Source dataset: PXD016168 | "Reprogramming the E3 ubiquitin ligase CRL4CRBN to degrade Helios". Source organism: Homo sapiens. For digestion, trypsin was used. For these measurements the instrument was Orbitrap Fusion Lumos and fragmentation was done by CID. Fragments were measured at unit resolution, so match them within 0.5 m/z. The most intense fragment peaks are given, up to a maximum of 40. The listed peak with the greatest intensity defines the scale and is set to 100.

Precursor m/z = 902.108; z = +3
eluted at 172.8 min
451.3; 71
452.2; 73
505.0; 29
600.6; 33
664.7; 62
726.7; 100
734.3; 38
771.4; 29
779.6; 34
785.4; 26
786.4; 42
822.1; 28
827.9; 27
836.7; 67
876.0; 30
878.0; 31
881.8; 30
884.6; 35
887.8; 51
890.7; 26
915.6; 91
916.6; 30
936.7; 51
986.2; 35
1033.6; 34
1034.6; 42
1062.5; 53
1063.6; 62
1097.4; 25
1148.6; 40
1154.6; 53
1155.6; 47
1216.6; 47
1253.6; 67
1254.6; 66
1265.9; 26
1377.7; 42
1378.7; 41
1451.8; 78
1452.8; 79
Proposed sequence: (tmt)-NEVTLEFHQNDDAEVSLMEVR
Reliability: near certain
Alternative assignments: none
Modifications: a TMT 6/10/11-plex tag on the N-terminus; Monoisotopic mass: 2703.3013 Da; Bond coverage: 11 of 20; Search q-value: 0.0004; Organism: Homo sapiens; Neutral mass: 2703.302 Da; Order not shown by the fragments: N1-L5, N10-D11, A13-E14, S16-E19
Labelled peaks:
- b8^2, 600.6
- y6, 734.3
- b5, 786.4
- y14^2, 822.1
- b12-17^2 or b12-18^2, 827.9
- b12^2, 836.7
- b6, 915.6
- b6 M+1, 916.6
- b14^2, 936.7
- b15^2, 986.2
- y9, 1033.6
- b7, 1062.5
- y10, 1148.6
- b19^2, 1216.6
- b20^2, 1265.9
- y12, 1377.7
- y12 M+1, 1378.7